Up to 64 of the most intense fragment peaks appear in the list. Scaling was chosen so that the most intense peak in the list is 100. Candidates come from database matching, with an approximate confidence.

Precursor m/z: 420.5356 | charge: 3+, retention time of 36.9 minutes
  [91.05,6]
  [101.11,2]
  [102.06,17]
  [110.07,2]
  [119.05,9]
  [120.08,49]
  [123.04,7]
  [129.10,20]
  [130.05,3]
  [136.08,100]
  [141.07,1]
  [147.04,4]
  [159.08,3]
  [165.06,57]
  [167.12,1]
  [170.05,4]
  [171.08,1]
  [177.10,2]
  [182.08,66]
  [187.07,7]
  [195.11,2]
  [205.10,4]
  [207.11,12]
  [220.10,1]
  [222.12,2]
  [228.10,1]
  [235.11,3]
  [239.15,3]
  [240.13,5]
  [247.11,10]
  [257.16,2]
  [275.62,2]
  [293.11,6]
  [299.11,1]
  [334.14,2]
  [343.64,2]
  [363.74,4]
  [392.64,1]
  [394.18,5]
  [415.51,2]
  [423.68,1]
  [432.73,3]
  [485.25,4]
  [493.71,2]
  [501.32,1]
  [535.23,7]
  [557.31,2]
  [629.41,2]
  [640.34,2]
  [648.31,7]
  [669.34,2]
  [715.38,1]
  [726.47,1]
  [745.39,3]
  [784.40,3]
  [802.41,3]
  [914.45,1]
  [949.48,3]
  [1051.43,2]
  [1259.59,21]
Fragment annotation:
- 136.08: imm(Y)
- 182.08: y1
- 120.08: b2-H2O^2+
- 1259.59: p
- 102.06: imm(E)
- 207.11: SF-CO internal
- 187.07: GE internal
- 293.11: y2-H2O
- 240.13: b2-NH3
- 205.10: FG internal
- 159.08: GT internal
- 949.48: b9
- 239.15: b2-H2O
- 745.39: b7
- 235.11: SF internal
- 557.31: b5
- 257.16: b2
- 493.71: y9-NH3^2+
- 640.34: b6-H2O
- 177.10: FG-CO internal
- 101.11: a1
- 334.14: FGE internal
- 141.07: GT-H2O internal
Shortlist:
* KQKDGTSFGEY [98%]
Calculated mass: 1258.5830 Da | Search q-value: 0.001 | From protein: Kinesin light chain 1 (KLC1, Q07866) | Residues the ladder does not order: K1-Q2, K3-G5, T6-S7, F8-G9

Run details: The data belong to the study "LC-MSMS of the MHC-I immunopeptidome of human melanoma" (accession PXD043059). Organism: Homo sapiens. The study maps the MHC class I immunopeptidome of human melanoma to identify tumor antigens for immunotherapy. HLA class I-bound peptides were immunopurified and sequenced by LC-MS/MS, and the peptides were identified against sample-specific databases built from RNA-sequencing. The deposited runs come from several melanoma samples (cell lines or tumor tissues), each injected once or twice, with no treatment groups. Recorded for this sample: extract: MHC class I immunoprecipitated peptides. The experiment did not involve protease digestion of the sample. For these measurements the instrument was orbitrap.